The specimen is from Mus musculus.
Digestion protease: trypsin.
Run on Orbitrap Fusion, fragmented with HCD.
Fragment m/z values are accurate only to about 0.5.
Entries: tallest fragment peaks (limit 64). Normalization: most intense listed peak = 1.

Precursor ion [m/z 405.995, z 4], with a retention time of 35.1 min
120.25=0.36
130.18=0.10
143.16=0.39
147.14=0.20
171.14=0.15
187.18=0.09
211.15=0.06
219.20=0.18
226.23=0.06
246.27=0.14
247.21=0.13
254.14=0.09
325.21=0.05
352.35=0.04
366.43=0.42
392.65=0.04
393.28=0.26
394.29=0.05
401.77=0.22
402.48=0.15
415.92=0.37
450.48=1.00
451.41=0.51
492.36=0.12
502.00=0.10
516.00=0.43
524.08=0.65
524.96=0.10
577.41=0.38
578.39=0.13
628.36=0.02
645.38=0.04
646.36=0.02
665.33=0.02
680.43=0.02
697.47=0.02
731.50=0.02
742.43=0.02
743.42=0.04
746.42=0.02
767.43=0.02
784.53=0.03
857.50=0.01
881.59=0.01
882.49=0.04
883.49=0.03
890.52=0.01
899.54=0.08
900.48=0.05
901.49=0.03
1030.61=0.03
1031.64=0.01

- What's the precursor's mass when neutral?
  Take the m/z, subtract 1.00728, multiply what remains by 4, and you get 1619.951 Da.

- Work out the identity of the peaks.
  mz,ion
147.14,y1
246.27,y2
393.28,y3
492.36,y4
890.52,y8
171.14,b3^2
577.41,b5
731.50,b7
366.43,b7^2
415.92,b8^2
1030.61,b10
516.00,b10^2
130.18,y1-NH3
211.15,b2-NH3
401.77,parent-H2O^4
120.25,immonium F
394.29,y3 iso1
578.39,b5 iso1
1031.64,b10 iso1

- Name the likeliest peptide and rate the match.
  ARLVHPGVAEVVFVK
Certainty: secure